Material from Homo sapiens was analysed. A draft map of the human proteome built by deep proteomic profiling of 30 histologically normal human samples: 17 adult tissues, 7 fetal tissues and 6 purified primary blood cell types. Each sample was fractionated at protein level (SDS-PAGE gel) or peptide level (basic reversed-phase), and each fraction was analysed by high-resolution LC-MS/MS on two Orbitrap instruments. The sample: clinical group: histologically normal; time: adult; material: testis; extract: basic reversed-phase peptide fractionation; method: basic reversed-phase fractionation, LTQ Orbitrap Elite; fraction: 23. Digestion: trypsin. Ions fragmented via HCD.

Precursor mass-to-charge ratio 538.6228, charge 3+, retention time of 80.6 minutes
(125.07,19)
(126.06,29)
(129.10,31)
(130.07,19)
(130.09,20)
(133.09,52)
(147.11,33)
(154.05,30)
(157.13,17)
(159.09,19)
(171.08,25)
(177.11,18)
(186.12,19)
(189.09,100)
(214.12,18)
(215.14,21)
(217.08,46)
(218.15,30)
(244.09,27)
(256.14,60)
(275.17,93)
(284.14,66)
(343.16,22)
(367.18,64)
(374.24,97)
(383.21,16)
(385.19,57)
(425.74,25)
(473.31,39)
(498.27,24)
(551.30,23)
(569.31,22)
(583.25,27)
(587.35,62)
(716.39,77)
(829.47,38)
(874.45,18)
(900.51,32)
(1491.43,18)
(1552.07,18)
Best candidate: SEPWTLALENVVGAK [99%]
Monoisotopic mass: 1612.8461 Da; Share of listed intensity explained: 78%; Protein: Angiotensin-converting enzyme 2 (ACE2, Q9BYF1); Taxon: Homo sapiens
Peak identities: y1 147.11, y2 218.15, y3 275.17, y4 374.24, y5 473.31, y6 587.35, y7 716.39, y8 829.47, y9 900.51, b2 217.08, y1-H2O 129.10, y1-NH3 130.09, b5-H2O 583.25, a2 189.09, int NV-CO 186.12, int NV 214.12, int TL 215.14, int EN 244.09, int PW-CO 256.14, int PW 284.14, int ENV 343.16, int PWT-H2O 367.18, int PWT 385.19, int PWTL 498.27, int PWTLA 569.31, immonium W 159.09